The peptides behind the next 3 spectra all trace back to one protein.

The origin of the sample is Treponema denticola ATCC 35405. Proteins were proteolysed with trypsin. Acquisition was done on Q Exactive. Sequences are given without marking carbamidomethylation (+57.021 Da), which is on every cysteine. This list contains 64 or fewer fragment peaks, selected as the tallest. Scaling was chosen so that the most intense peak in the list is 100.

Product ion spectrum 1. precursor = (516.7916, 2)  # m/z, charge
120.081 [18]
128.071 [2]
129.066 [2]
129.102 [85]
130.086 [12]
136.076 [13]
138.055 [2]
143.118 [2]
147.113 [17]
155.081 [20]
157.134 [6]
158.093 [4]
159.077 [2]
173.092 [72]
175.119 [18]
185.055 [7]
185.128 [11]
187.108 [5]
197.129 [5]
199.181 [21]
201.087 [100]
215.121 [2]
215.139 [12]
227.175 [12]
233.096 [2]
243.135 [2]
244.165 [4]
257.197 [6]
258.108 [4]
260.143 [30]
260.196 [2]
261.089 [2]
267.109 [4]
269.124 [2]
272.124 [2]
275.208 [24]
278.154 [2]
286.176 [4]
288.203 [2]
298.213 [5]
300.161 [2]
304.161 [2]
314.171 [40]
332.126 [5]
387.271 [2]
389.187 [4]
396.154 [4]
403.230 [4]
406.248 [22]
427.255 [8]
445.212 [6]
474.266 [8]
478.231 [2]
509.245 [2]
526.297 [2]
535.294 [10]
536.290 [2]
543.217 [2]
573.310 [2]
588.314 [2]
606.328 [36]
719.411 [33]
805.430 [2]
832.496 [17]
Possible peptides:
#1 AEIIAEMKK (99%)
What each peak is:
120.081 [18] = unassigned
128.071 [2] = unassigned
129.066 [2] = unassigned
129.102 [85] = y1-H2O
130.086 [12] = y1-NH3
136.076 [13] = unassigned
138.055 [2] = unassigned
143.118 [2] = unassigned
147.113 [17] = y1
155.081 [20] = unassigned
157.134 [6] = internal-IA-CO
158.093 [4] = unassigned
159.077 [2] = unassigned
173.092 [72] = a2
175.119 [18] = unassigned
185.055 [7] = unassigned
185.128 [11] = internal-IA
187.108 [5] = unassigned
197.129 [5] = unassigned
199.181 [21] = internal-II-CO
201.087 [100] = b2
215.121 [2] = unassigned
215.139 [12] = internal-EI-CO
227.175 [12] = internal-II
233.096 [2] = internal-EM-CO
243.135 [2] = internal-EI
244.165 [4] = unassigned
257.197 [6] = y2-H2O
258.108 [4] = unassigned
260.143 [30] = internal-MK
260.196 [2] = unassigned
261.089 [2] = internal-EM
267.109 [4] = unassigned
269.124 [2] = unassigned
272.124 [2] = unassigned
275.208 [24] = y2
278.154 [2] = unassigned
286.176 [4] = a3
288.203 [2] = unassigned
298.213 [5] = internal-IIA
300.161 [2] = unassigned
304.161 [2] = unassigned
314.171 [40] = b3
332.126 [5] = internal-AEM
387.271 [2] = unassigned
389.187 [4] = internal-EMK
396.154 [4] = unassigned
403.230 [4] = unassigned
406.248 [22] = y3
427.255 [8] = b4
445.212 [6] = internal-IAEM
474.266 [8] = unassigned
478.231 [2] = unassigned
509.245 [2] = unassigned
526.297 [2] = unassigned
535.294 [10] = y4
536.290 [2] = unassigned
543.217 [2] = unassigned
573.310 [2] = unassigned
588.314 [2] = y5-H2O
606.328 [36] = y5
719.411 [33] = y6
805.430 [2] = unassigned
832.496 [17] = y7

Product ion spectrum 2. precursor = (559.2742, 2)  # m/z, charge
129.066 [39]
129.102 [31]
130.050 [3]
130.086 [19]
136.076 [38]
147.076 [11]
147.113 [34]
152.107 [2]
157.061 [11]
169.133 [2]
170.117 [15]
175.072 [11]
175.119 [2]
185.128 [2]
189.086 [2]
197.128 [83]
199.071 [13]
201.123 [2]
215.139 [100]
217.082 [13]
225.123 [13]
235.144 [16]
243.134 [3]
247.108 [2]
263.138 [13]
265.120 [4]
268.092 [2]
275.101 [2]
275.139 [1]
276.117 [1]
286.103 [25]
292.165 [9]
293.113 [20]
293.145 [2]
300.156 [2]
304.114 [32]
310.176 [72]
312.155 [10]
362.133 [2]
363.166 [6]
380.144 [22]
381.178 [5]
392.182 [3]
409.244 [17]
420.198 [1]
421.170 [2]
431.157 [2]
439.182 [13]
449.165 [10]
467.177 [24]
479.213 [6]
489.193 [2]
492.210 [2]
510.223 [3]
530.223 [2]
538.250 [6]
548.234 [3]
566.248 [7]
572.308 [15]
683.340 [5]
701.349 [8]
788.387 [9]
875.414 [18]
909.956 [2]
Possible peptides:
#1 EISSEYVYK (99%)
What each peak is:
129.066 [39] = unassigned
129.102 [31] = y1-H2O
130.050 [3] = unassigned
130.086 [19] = y1-NH3
136.076 [38] = imm(Y)
147.076 [11] = internal-SS-CO
147.113 [34] = y1
152.107 [2] = unassigned
157.061 [11] = internal-SS-H2O
169.133 [2] = unassigned
170.117 [15] = unassigned
175.072 [11] = internal-SS
175.119 [2] = unassigned
185.128 [2] = unassigned
189.086 [2] = internal-SE-CO
197.128 [83] = unassigned
199.071 [13] = internal-SE-H2O
201.123 [2] = internal-IS
215.139 [100] = a2
217.082 [13] = internal-SE
225.123 [13] = b2-H2O
235.144 [16] = internal-YV-CO
243.134 [3] = b2
247.108 [2] = unassigned
263.138 [13] = internal-YV
265.120 [4] = internal-EY-CO
268.092 [2] = unassigned
275.101 [2] = internal-EY-H2O
275.139 [1] = unassigned
276.117 [1] = unassigned
286.103 [25] = internal-SSE-H2O
292.165 [9] = y2-H2O
293.113 [20] = internal-EY
293.145 [2] = unassigned
300.156 [2] = unassigned
304.114 [32] = internal-SSE
310.176 [72] = y2
312.155 [10] = b3-H2O
362.133 [2] = internal-SEY-H2O
363.166 [6] = unassigned
380.144 [22] = internal-SEY
381.178 [5] = unassigned
392.182 [3] = internal-EYV
409.244 [17] = y3
420.198 [1] = unassigned
421.170 [2] = unassigned
431.157 [2] = unassigned
439.182 [13] = unassigned
449.165 [10] = unassigned
467.177 [24] = internal-SSEY
479.213 [6] = internal-SEYV
489.193 [2] = unassigned
492.210 [2] = unassigned
510.223 [3] = unassigned
530.223 [2] = unassigned
538.250 [6] = unassigned
548.234 [3] = unassigned
566.248 [7] = unassigned
572.308 [15] = y4
683.340 [5] = y5-H2O
701.349 [8] = y5
788.387 [9] = y6
875.414 [18] = y7
909.956 [2] = unassigned

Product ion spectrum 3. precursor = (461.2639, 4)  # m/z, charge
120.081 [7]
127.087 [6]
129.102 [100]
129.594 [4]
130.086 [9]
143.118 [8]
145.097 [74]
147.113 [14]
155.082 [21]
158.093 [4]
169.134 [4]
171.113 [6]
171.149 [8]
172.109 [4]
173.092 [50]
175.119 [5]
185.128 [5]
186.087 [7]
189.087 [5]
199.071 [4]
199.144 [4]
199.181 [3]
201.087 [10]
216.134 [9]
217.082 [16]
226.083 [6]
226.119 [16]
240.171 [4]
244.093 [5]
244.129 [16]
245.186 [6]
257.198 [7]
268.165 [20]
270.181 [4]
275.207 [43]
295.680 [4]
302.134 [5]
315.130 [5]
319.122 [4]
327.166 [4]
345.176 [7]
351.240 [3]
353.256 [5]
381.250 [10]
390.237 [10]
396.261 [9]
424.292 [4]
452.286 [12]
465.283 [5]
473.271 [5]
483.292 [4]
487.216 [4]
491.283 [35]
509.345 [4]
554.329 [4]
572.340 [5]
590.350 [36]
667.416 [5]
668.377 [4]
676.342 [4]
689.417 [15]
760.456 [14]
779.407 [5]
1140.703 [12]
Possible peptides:
#1 TAENASKPGLLAVVTDKK (99%)
What each peak is:
120.081 [7] = unassigned
127.087 [6] = unassigned
129.102 [100] = y1-H2O
129.594 [4] = y2-NH3 2+
130.086 [9] = y1-NH3
143.118 [8] = internal-GL-CO
145.097 [74] = a2
147.113 [14] = y1
155.082 [21] = b2-H2O
158.093 [4] = internal-NA-CO
169.134 [4] = unassigned
171.113 [6] = internal-GL
171.149 [8] = internal-VV-CO
172.109 [4] = unassigned
173.092 [50] = b2
175.119 [5] = unassigned
185.128 [5] = internal-LA
186.087 [7] = internal-NA
189.087 [5] = internal-TD-CO
199.071 [4] = internal-TD-H2O
199.144 [4] = internal-VV
199.181 [3] = unassigned
201.087 [10] = internal-AE
216.134 [9] = internal-SK
217.082 [16] = internal-TD
226.083 [6] = internal-EN-H2O
226.119 [16] = unassigned
240.171 [4] = unassigned
244.093 [5] = internal-EN
244.129 [16] = internal-DK
245.186 [6] = unassigned
257.198 [7] = y2-H2O
268.165 [20] = internal-PGL
270.181 [4] = internal-AVV
275.207 [43] = y2
295.680 [4] = y5 2+
302.134 [5] = b3
315.130 [5] = internal-AEN
319.122 [4] = unassigned
327.166 [4] = internal-TDK-H2O
345.176 [7] = internal-TDK
351.240 [3] = unassigned
353.256 [5] = unassigned
381.250 [10] = internal-PGLL
390.237 [10] = y3
396.261 [9] = internal-KPGL
424.292 [4] = unassigned
452.286 [12] = internal-PGLLA
465.283 [5] = unassigned
473.271 [5] = y4-H2O
483.292 [4] = unassigned
487.216 [4] = b5
491.283 [35] = y4
509.345 [4] = unassigned
554.329 [4] = unassigned
572.340 [5] = y5-H2O
590.350 [36] = y5
667.416 [5] = unassigned
668.377 [4] = unassigned
676.342 [4] = unassigned
689.417 [15] = y6
760.456 [14] = y7
779.407 [5] = unassigned
1140.703 [12] = y11

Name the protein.
Hemin-binding protein B (hbpB, Q73L11).

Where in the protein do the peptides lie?
EISSEYVYK (116-124), AEIIAEMKK (271-279), TAENASKPGLLAVVTDKK (318-335).

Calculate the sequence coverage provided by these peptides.
36 of the 403 residues, or 9%.